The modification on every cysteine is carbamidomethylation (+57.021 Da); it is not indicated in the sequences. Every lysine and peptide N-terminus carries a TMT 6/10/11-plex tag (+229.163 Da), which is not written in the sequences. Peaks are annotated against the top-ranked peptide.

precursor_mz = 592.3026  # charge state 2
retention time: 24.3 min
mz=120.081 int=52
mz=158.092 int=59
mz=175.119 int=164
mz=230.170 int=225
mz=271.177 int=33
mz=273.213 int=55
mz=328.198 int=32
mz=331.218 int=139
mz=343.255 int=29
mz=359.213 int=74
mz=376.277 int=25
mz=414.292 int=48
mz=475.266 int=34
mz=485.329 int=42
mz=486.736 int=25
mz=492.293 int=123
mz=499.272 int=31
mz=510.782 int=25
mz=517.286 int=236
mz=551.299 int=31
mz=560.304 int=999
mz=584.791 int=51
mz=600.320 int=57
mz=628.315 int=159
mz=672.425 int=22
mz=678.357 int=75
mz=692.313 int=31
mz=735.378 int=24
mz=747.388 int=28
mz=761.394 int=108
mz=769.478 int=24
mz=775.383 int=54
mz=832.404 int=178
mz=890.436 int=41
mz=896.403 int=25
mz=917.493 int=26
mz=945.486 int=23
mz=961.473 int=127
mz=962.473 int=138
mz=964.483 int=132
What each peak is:
| m/z | ion |
|---|---|
| 175.119 | y1 +R |
| 492.293 | y4 +FGL |
| 678.357 | y6 +GE |
| 359.213 | b1 +E |
| 692.313 | b4 +M(+15.99)GE |
| 896.403 | b6 +FG |
| 158.092 | y1-NH3 |
| 271.177 | y2-NH3 |
| 328.198 | y3-NH3 |
| 475.266 | y4-NH3 |
| 761.394 | y7-CH4SO |
| 499.272 | b3-CH4SO |
| 628.315 | b4-CH4SO |
| 775.383 | b5-CH4SO |
| 832.404 | b6-CH4SO |
| 945.486 | b7-CH4SO |
| 331.218 | a1 |
| 560.304 | precursor-CH4SO^2 |
| 120.081 | imm(F) |
| 230.170 | intact tag |
Assignment: EM(+15.99)GEFGLR
Match confidence: high, 99%
Modified residues: oxidation on M2; Molecular formula: C48[13C]4H83N12[15N]O16S; Theoretical neutral mass: 1182.5906 Da; Precursor mass error: +0.0 ppm; Bond coverage: 5 of 7; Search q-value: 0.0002; Protein's organism: Rattus norvegicus

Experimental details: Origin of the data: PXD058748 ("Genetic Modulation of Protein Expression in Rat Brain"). Organism(s): Rattus norvegicus. Conditions of this sample: material: whole brain. The enzyme used for digestion was trypsin. Instrument: Orbitrap Fusion, HCD.